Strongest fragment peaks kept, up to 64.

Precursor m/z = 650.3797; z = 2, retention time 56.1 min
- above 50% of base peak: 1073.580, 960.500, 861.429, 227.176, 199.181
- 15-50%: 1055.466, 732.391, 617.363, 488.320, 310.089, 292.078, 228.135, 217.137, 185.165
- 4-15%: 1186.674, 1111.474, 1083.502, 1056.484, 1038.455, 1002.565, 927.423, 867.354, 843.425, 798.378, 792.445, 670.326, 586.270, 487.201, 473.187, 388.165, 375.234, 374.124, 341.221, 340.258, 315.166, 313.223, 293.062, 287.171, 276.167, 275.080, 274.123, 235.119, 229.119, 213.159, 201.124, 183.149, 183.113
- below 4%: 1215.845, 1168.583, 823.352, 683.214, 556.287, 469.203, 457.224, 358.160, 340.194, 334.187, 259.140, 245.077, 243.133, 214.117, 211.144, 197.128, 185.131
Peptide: ILIVEDELVTR
Est. probability: 99%
Lower-ranked matches: none
Chemical formula: C58H102N14O19 | Theoretical neutral mass: 1298.7446 Da | Precursor mass error: +0.2 ppm | Backbone bonds with an ion: 9 of 10 | Measured neutral mass: 1298.745 Da | Cleavage: one end was not made by the enzyme
Fragment annotation: 183.113 -> int VT-H2O, 185.165 -> int IV-CO, 199.181 -> a2, 201.124 -> int VT, 213.159 -> int IV, 227.176 -> b2, 229.119 -> int VE, 243.133 -> int EL, 245.077 -> int ED, 259.140 -> y2-NH3, 276.167 -> y2, 340.258 -> b3, 358.160 -> int DEL, 375.234 -> y3, 473.187 -> int VEDE, 487.201 -> int EDEL, 488.320 -> y4, 617.363 -> y5, 732.391 -> y6, 843.425 -> y7-H2O, 861.429 -> y7, 960.500 -> y8, 1073.580 -> y9, 1186.674 -> y10

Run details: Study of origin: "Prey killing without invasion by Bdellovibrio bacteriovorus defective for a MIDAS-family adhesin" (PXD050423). Proteomics of empty E. coli prey bdelloplasts left after predation by a Bdellovibrio bacteriovorus mutant lacking the MIDAS adhesin gene bd0875. The aim was to show that predator proteins secreted during failed invasion remain in the dead prey. A single enriched sample was analysed. Experimental condition: organism: Escherichia coli prey with Bdellovibrio bacteriovorus predator; strain: B. bacteriovorus HD100 Δbd0875 on E. coli S17-1; material: empty bdelloplasts enriched by Percoll gradient; genotype: predator deletion of bd0875 (MIDAS adhesin). Digested with trypsin. For these measurements the instrument was Q Exactive and fragmentation was done by HCD.